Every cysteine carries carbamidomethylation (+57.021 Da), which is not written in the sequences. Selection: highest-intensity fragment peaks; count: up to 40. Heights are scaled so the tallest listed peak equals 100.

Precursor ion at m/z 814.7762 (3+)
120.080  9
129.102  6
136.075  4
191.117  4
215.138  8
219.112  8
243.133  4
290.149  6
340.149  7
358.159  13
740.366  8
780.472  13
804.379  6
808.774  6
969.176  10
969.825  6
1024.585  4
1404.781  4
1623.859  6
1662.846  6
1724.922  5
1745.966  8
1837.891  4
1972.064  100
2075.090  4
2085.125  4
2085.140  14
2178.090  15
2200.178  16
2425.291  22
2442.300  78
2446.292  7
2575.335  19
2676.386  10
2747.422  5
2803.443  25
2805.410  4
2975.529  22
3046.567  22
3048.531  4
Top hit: ELDLPEELVSRHPFPGPGLAIR
Assignment confidence: very likely
Theoretical neutral mass: 2441.3067 Da | Error: +0.0 ppm | Matched intensity: 55% | Species: Mus musculus | Precursor neutral mass: 2441.307 Da | Order not fixed by the main ion series: E1-L2, P5-E6, E7-V9, S10-H12, P13-F14, P15-R22
Peak identities:
mz,ion
120.080,immonium F
215.138,a(2)
243.133,b(2)
340.149,b(3)-H2O
358.159,b(3)
780.472,y(8)
808.774,precursor-H2O+++
1024.585,y(10)
1404.781,y(13)
1662.846,b(14)
1745.966,y(16)
1972.064,y(18)
2085.140,y(19)
2200.178,y(20)
2442.300,precursor

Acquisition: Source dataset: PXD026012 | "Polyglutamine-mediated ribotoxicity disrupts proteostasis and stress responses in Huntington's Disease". The study covers Homo sapiens and Mus musculus. Sample conditions: method: HCD, Orbitrap MS/MS peak list (MaxQuant). The digestion used trypsin. The software merged each recognised isotope cluster into one peak at charge 1.